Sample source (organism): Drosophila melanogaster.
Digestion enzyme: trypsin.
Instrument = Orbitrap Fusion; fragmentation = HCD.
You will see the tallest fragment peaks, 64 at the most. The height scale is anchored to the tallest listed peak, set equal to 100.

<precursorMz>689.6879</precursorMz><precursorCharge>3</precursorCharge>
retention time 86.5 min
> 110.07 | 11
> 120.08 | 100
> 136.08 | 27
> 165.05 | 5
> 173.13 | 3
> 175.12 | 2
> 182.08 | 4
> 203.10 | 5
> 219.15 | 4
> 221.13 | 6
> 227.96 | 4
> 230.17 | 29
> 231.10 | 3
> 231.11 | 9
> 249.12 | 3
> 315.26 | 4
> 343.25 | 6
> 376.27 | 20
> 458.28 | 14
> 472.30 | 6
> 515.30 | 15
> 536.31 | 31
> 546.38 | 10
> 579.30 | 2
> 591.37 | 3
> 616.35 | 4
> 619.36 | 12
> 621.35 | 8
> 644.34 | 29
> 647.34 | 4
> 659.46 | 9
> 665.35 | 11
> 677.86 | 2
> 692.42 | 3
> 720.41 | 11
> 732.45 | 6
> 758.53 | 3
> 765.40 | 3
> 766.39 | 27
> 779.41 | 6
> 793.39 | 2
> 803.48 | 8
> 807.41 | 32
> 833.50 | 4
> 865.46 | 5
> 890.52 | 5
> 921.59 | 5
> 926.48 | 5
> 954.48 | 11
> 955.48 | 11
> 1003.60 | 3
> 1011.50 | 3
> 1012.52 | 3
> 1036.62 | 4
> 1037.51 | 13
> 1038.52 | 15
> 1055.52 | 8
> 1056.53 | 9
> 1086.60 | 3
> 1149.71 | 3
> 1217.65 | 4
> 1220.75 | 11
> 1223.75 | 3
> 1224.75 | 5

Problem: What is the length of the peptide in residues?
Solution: Peptide length = 13 residues.

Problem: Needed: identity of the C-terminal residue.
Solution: Lysine (K)

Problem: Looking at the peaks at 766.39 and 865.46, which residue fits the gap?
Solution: The interval measures 99.07 and matches valine (V), residue mass 99.07.

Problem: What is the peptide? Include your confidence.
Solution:
- (+229.16)-IGDEYFTFVTEC(+57.02)K(+229.16) 0.98

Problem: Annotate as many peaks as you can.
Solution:
| m/z | ion |
|---|---|
| 376.27 | y1 |
| 536.31 | y2 |
| 665.35 | y3 |
| 766.39 | y4 |
| 865.46 | y5 |
| 343.25 | b1 |
| 515.30 | b3 |
| 644.34 | b4 |
| 807.41 | b5 |
| 954.48 | b6 |
| 1055.52 | b7 |
| 647.34 | y3-H2O |
| 1037.51 | b7-H2O |
| 315.26 | a1 |
| 616.35 | a4 |
| 779.41 | a5 |
| 926.48 | a6 |
| 203.10 | TE-CO internal |
| 221.13 | FT-CO internal |
| 231.10 | TE internal |
| 231.11 | FT-H2O internal |
| 249.12 | FT internal |
| 120.08 | immonium F |
| 136.08 | immonium Y |
| 230.17 | cleaved tag |
| 955.48 | b6 isotope |
| 1038.52 | b7-H2O isotope |
| 1056.53 | b7 isotope |

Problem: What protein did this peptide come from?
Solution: T-complex protein 1 subunit gamma (CCT3, P48605), residues 357 to 369.

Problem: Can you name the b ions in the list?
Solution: b1, b3, b4, b5, b6 and b7.